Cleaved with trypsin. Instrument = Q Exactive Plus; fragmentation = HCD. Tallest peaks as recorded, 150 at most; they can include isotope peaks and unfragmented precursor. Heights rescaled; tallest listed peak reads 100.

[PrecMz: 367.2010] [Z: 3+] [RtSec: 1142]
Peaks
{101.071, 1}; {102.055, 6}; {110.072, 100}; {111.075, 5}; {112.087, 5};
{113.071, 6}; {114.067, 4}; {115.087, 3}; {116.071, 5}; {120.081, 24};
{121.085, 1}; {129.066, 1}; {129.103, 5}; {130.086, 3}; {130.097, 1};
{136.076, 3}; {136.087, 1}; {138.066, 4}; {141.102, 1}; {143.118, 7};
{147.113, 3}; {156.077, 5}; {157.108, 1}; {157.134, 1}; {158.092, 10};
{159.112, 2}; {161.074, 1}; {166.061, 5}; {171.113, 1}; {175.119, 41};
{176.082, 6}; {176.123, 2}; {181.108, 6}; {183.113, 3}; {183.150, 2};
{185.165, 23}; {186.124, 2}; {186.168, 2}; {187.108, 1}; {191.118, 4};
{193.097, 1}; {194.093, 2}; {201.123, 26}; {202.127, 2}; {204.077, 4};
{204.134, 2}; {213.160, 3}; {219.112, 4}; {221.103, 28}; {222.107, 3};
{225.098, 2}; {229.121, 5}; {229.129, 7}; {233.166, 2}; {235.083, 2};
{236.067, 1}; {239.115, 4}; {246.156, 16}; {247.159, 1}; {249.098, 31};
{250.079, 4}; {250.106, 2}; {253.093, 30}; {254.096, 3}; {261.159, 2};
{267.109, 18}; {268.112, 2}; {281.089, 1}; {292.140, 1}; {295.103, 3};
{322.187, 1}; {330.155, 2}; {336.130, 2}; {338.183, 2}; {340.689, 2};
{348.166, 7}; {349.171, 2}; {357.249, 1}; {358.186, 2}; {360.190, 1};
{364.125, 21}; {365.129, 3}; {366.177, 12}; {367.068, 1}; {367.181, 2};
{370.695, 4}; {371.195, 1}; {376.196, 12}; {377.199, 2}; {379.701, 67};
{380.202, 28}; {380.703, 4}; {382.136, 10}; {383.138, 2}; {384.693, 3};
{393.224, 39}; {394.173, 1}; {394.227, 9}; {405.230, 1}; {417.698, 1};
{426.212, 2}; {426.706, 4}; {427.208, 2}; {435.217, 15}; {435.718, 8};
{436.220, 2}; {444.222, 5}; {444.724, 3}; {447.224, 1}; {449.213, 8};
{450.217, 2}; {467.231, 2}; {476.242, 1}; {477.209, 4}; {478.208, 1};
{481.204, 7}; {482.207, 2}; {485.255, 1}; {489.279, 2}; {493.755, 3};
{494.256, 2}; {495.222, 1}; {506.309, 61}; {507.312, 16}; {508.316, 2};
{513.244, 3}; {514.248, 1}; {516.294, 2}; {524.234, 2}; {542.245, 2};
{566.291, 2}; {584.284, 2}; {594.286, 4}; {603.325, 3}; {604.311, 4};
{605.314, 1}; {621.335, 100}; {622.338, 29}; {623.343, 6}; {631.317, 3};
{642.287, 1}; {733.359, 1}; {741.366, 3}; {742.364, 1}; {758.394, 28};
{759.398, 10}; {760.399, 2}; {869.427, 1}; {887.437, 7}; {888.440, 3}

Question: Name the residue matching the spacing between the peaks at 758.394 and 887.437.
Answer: Spacing 129.043 -> glutamate (E), residue mass 129.043.

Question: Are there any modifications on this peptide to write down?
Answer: Nope.

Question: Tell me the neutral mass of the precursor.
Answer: Taking the proton mass 1.00728 off the m/z and then multiplying by 3 gives 1098.581 Da.

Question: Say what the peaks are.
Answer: 175.119 = y1 +R | 246.156 = y2 +A | 393.224 = y3 +F | 506.309 = y4 +I | 621.335 = y5 +D | 758.394 = y6 +H | 379.701 = y6^2+ | 887.437 = y7 +E | 444.222 = y7^2+ | 493.755 = y8^2+ +V | 213.160 = b2 +IV | 594.286 = b5 +EHD | 157.108 = y1-H2O | 158.092 = y1-NH3 | 229.129 = y2-NH3 | 376.196 = y3-NH3 | 489.279 = y4-NH3 | 603.325 = y5-H2O | 604.311 = y5-NH3 | 741.366 = y6-NH3 | 370.695 = y6-H2O^2+ | 869.427 = y7-H2O | 435.217 = y7-H2O^2+ | 185.165 = a2 | 566.291 = a5 | 191.118 = FA-CO internal | 219.112 = FA internal | 225.098 = HD-CO internal | 233.166 = IF-CO internal | 239.115 = EH-CO internal | 249.098 = EH-H2O internal | 253.093 = HD internal | 261.159 = IF internal | 267.109 = EH internal | 348.166 = VEH-H2O internal | 364.125 = EHD-H2O internal | 366.177 = VEH internal | 382.136 = EHD internal | 447.224 = DIFA internal | 481.204 = VEHD internal | 495.222 = EHDI internal | 513.244 = HDIF internal | 102.055 = immonium E | 110.072 = immonium H | 112.087 = immonium R-NH3 | 120.081 = immonium F | 111.075 = immonium H isotope | 121.085 = immonium F isotope | 176.123 = y1 isotope | 186.168 = a2 isotope | 247.159 = y2 isotope | 254.096 = HD internal isotope | 268.112 = EH internal isotope | 349.171 = VEH-H2O internal isotope | 365.129 = EHD-H2O internal isotope | 367.181 = VEH internal isotope | 371.195 = y6-H2O^2+ isotope | 377.199 = y3-NH3 isotope | 380.202 = y6^2+ isotope | 380.703 = y6^2+ 2nd isotope | 383.138 = EHD internal isotope | 394.227 = y3 isotope | 435.718 = y7-H2O^2+ isotope | 436.220 = y7-H2O^2+ 2nd isotope | 444.724 = y7^2+ isotope | 482.207 = VEHD internal isotope | 494.256 = y8^2+ isotope | 507.312 = y4 isotope | 508.316 = y4 2nd isotope | 514.248 = HDIF internal isotope | 605.314 = y5-NH3 isotope | 622.338 = y5 isotope | 623.343 = y5 2nd isotope | 742.364 = y6-NH3 isotope | 759.398 = y6 isotope | 760.399 = y6 2nd isotope | 888.440 = y7 isotope

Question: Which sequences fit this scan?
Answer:
1. IVEHDIFAR (secure, 99%)